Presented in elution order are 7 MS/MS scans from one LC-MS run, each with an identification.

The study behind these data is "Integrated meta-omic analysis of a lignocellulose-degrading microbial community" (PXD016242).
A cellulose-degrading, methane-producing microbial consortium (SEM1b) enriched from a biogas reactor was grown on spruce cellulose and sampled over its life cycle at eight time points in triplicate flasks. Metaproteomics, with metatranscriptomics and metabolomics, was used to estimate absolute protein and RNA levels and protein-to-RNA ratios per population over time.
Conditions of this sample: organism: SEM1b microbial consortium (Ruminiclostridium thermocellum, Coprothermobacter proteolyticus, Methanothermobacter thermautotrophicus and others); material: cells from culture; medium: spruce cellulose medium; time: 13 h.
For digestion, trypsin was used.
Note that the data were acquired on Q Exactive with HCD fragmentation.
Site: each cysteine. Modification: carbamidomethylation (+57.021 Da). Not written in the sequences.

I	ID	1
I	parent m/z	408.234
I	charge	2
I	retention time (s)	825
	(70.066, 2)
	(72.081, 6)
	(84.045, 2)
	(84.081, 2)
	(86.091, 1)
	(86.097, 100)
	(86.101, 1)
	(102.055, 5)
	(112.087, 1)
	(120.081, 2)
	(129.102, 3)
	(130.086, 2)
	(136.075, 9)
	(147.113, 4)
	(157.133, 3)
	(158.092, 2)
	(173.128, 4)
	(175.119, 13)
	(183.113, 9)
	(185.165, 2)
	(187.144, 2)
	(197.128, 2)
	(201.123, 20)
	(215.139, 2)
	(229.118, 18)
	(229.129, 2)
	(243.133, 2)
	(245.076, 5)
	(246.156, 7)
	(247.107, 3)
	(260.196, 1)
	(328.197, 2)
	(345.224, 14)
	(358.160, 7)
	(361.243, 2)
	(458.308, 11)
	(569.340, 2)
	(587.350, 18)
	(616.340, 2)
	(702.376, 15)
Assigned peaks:
175.119 y1
246.156 y2
345.224 y3
458.308 y4
587.350 y5
702.376 y6
229.118 b2
358.160 b3
158.092 y1-NH3
229.129 y2-NH3
328.197 y3-NH3
569.340 y5-H2O
201.123 a2
215.139 internal EI-CO
243.133 internal EI
245.076 internal DE
72.081 immonium V
84.045 immonium E-H2O
86.097 immonium L/I
102.055 immonium E
112.087 immonium R-NH3
Leading candidate: LDEIVAR
Estimated confidence: very high, 99%
Intensity explained: 82%; Bonds covered: 6 of 6; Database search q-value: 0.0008; Measured neutral mass: 814.453 Da

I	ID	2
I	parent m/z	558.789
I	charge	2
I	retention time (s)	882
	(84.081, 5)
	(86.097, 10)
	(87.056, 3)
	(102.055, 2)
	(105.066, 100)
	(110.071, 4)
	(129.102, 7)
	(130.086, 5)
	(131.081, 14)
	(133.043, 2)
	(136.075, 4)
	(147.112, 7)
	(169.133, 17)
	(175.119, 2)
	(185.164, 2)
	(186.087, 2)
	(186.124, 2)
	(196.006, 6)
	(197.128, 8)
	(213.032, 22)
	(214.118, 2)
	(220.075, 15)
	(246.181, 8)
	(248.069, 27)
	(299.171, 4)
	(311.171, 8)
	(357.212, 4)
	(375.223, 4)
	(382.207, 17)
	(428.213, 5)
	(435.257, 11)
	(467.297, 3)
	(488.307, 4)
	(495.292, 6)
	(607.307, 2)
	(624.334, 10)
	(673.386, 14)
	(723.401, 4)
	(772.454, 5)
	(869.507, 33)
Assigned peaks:
147.112 y1
246.181 y2
375.223 y3
488.307 y4
673.386 y6
772.454 y7
869.507 y8
435.257 y8++
248.069 b2
129.102 y1-H2O
130.086 y1-NH3
357.212 y3-H2O
220.075 a2
299.171 internal NAI
311.171 internal PVN
382.207 internal PVNA
428.213 internal NAIE
495.292 internal PVNAI
624.334 internal PVNAIE
84.081 immonium K-NH3
86.097 immonium L/I
87.056 immonium N
102.055 immonium E
133.043 immonium C(cam)
Leading candidate: SCPVNAIEVK
Estimated confidence: very high, 99%
Intensity explained: 52%; Bonds covered: 7 of 9; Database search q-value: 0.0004; Measured neutral mass: 1115.563 Da

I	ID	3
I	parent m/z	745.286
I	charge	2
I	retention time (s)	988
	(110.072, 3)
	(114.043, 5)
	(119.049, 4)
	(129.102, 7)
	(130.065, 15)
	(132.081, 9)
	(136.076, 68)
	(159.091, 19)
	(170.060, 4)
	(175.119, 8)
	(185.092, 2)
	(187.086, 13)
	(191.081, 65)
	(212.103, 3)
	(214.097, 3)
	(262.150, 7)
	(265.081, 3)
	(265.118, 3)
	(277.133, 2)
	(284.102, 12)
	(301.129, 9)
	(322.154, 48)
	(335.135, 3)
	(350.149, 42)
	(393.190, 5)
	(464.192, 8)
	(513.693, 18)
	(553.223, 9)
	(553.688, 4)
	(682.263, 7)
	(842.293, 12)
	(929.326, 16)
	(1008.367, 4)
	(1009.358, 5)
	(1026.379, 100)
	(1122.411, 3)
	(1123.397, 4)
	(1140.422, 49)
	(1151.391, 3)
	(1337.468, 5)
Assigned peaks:
175.119 y1
262.150 y2
393.190 y3
553.223 y4
682.263 y5
842.293 y6
929.326 y7
1026.379 y8
513.693 y8++
1140.422 y9
350.149 b2
464.192 b3
1008.367 y8-H2O
1009.358 y8-NH3
1122.411 y9-H2O
1123.397 y9-NH3
322.154 a2
185.092 internal PS
212.103 internal NP
301.129 internal WN
136.076 immonium Y
159.091 immonium W
Leading candidate: YWNPSCECMSR
Estimated confidence: very high, 99%
Intensity explained: 73%; Bonds covered: 9 of 10; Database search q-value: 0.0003; Measured neutral mass: 1488.557 Da

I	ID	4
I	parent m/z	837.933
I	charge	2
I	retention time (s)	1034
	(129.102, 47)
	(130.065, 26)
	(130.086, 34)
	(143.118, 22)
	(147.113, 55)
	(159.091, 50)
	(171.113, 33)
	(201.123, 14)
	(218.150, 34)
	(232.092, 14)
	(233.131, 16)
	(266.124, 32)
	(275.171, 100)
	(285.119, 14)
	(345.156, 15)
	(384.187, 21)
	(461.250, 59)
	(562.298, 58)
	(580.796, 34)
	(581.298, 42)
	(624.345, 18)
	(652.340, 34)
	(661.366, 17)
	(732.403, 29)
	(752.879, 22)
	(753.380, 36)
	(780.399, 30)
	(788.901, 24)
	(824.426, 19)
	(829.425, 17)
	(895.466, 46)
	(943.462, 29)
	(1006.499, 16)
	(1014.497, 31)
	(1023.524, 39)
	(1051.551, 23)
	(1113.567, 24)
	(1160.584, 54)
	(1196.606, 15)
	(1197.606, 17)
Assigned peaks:
147.113 y1
218.150 y2
275.171 y3
461.250 y4
562.298 y5
661.366 y6
732.403 y7
895.466 y8
1023.524 y9
1160.584 y10
580.796 y10++
752.879 y14++
171.113 b2
652.340 b7
780.399 b8
943.462 b9
1014.497 b10
1113.567 b11
129.102 y1-H2O
130.086 y1-NH3
201.123 y2-NH3
1006.499 y9-NH3
384.187 b5-H2O
1196.606 b12-H2O
143.118 a2
624.345 a7
829.425 p-NH3++
232.092 internal SGS
266.124 internal HQ
345.156 internal TWG
159.091 immonium W
581.298 y10++ iso1
753.380 y14++ iso1
1197.606 b12-H2O iso1
Leading candidate: VASGSIHQYAVTWGAK
Estimated confidence: very high, 99%
Intensity explained: 90%; Bonds covered: 11 of 15; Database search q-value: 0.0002; Measured neutral mass: 1673.851 Da

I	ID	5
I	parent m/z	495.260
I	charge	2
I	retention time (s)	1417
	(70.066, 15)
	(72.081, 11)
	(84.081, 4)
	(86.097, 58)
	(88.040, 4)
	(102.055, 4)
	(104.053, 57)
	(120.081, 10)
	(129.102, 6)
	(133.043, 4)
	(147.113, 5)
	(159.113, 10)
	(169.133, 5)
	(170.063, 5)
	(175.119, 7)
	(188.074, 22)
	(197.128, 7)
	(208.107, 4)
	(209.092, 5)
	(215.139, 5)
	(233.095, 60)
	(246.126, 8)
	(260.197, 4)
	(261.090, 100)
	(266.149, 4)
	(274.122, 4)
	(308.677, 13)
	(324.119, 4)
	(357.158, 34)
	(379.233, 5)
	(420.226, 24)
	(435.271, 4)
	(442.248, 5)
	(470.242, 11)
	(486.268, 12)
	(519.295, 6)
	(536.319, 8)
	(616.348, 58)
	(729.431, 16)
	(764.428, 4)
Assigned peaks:
147.113 y1
260.197 y2
420.226 y3
519.295 y4
616.348 y5
308.677 y5++
729.431 y6
261.090 b2
129.102 y1-H2O
233.095 a2
169.133 internal PV-CO
197.128 internal PV
246.126 internal CI-CO
274.122 internal CI
357.158 internal PVC
470.242 internal IPVC
70.066 immonium P
72.081 immonium V
84.081 immonium K-NH3
86.097 immonium L/I
102.055 immonium E
104.053 immonium M
133.043 immonium C(cam)
Leading candidate: MEIPVCIK
Estimated confidence: very high, 99%
Intensity explained: 81%; Bonds covered: 6 of 7; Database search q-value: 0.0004; Measured neutral mass: 988.505 Da

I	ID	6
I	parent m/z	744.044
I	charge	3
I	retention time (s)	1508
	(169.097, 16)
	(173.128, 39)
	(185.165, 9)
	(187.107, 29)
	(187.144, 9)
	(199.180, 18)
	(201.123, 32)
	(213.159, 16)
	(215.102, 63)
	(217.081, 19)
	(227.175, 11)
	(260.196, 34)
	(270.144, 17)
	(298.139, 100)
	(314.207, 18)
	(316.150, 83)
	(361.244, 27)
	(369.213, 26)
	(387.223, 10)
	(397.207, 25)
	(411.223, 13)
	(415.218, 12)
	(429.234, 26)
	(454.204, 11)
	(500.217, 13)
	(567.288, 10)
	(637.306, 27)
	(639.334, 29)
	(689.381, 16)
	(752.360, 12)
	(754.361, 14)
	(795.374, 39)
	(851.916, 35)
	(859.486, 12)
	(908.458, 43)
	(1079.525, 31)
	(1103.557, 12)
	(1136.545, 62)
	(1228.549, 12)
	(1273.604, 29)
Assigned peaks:
260.196 y2
361.244 y3
639.334 y5
754.361 y6
1079.525 y9
1136.545 y10
1273.604 y11
637.306 y11++
795.374 y14++
851.916 y15++
908.458 y16++
215.102 b2
316.150 b3
415.218 b4
298.139 b3-H2O
397.207 b4-H2O
187.107 a2
387.223 a4
173.128 internal TV-CO
185.165 internal VL-CO
199.180 internal LI-CO
201.123 internal TV
213.159 internal VL
217.081 internal DT
227.175 internal LI
314.207 internal TVL
429.234 internal DTVL
454.204 internal STQH
Leading candidate: VDTVLISTQHGPEVDYDTIK
Estimated confidence: very high, 99%
Intensity explained: 84%; Bonds covered: 12 of 19; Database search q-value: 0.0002; Measured neutral mass: 2229.110 Da

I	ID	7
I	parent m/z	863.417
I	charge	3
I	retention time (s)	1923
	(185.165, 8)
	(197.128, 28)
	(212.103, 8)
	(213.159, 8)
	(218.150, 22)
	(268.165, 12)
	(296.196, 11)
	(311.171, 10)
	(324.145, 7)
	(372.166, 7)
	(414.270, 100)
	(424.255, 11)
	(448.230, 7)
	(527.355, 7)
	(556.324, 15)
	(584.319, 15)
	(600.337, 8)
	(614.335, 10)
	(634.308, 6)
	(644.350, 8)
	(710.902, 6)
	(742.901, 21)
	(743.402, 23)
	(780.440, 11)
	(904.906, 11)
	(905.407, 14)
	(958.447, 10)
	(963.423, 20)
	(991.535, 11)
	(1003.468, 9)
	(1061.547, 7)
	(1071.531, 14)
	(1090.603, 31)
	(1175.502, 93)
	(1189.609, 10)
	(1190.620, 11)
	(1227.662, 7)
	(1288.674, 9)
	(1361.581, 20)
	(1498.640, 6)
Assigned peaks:
963.423 y7
1175.502 y9
1361.581 y10
1498.640 y11
904.906 y14++
213.159 b2
584.319 b5
780.440 b7
991.535 b9
1090.603 b10
1227.662 b11
614.335 b11++
185.165 a2
556.324 a5
311.171 internal VPN
372.166 internal SFH
448.230 internal PNVH
634.308 internal PNVHW
644.350 internal PVPNVH
905.407 y14++ iso1
Leading candidate: VLSFHPVPNVHWPDTMYTYER
Estimated confidence: high, 90%
Intensity explained: 49%; Bonds covered: 8 of 20; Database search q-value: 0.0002; Measured neutral mass: 2587.229 Da